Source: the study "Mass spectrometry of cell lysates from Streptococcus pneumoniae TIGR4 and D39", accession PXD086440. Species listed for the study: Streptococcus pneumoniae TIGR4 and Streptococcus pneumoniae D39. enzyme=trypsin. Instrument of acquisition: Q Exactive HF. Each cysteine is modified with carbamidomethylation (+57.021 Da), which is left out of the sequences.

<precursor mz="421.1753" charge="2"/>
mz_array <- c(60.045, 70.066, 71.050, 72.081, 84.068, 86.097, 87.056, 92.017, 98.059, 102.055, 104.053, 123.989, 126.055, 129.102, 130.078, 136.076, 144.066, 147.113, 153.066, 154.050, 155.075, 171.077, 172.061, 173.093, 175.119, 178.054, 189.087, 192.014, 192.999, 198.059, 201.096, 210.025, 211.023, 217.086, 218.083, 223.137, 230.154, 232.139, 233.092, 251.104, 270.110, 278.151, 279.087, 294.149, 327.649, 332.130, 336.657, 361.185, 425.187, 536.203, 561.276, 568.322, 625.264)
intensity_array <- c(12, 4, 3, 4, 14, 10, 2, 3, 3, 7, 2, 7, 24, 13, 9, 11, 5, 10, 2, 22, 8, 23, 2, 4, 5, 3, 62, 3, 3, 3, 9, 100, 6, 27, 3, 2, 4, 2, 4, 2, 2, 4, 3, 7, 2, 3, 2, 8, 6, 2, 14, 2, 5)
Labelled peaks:
m/z 189.087: a2
m/z 217.086: b2
m/z 129.102: y1-H2O
m/z 60.045: a1
m/z 147.113: y1
m/z 294.149: y2
m/z 102.055: imm. E
m/z 425.187: y3
m/z 625.264: y5
m/z 104.053: imm. M
m/z 270.110: b3-H2O
Match: SEAEMM(ox)K (low, 50%) or SEAEM(ox)MK (low, 45%)
These differ only in where the modification sits.
Precursor neutral mass: 840.336 Da